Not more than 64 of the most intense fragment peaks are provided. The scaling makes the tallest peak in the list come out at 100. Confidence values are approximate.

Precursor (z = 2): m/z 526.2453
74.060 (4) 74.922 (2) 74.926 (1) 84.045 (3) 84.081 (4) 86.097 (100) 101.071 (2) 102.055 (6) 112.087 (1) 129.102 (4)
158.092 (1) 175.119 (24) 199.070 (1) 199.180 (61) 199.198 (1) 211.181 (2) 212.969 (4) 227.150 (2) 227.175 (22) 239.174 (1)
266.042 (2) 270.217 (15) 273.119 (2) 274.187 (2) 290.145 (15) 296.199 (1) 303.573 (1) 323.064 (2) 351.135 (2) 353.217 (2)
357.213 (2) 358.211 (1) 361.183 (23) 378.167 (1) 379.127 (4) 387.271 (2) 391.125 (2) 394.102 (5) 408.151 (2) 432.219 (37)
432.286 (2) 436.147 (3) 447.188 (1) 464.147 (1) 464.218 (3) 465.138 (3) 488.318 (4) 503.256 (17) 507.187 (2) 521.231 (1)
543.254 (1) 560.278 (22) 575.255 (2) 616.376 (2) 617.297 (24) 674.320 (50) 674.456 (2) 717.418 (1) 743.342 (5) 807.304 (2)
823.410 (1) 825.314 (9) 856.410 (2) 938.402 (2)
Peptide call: LLC[+47.9847]GGGAAADR
Probability: 90%
Lower-ranked matches: -
Modified residues: trioxidation on C3
Formula: C40H70N14O17S
Calculated monoisotopic mass: 1050.4764 Da
Bond coverage: 10 of 10
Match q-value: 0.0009
Taxon: Bos taurus
Annotation:
* 86.097 = immonium L/I
* 199.180 = a(2)
* 674.320 = y(8)
* 432.219 = y(4)
* 617.297 = y(7)
* 175.119 = y(1)
* 361.183 = y(3)
* 227.175 = b(2)
* 560.278 = y(6)
* 503.256 = y(5)
* 290.145 = y(2)
* 825.314 = y(9)
* 379.127 = internal-LC[+47.9847]GG
* 323.064 = internal-C[+47.9847]GGG
* 938.402 = y(10)
* 807.304 = y(9)-H2O
* 266.042 = internal-C[+47.9847]GG
* 273.119 = y(2)-NH3
* 378.167 = b(3)
* 158.092 = y(1)-NH3
* 543.254 = y(6)-NH3
* 112.087 = immonium R-NH3

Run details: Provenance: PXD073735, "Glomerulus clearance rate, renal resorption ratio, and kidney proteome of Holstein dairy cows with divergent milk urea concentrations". The specimen is from Bos taurus. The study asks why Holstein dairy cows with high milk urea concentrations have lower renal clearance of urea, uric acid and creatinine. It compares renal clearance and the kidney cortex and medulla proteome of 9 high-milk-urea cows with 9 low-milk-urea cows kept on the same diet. Sample details: strain: German Holstein; material: kidney cortex and medulla; medium: total mixed ration, 15% crude protein. Digestion enzyme: trypsin. For these measurements the instrument was Q Exactive HF.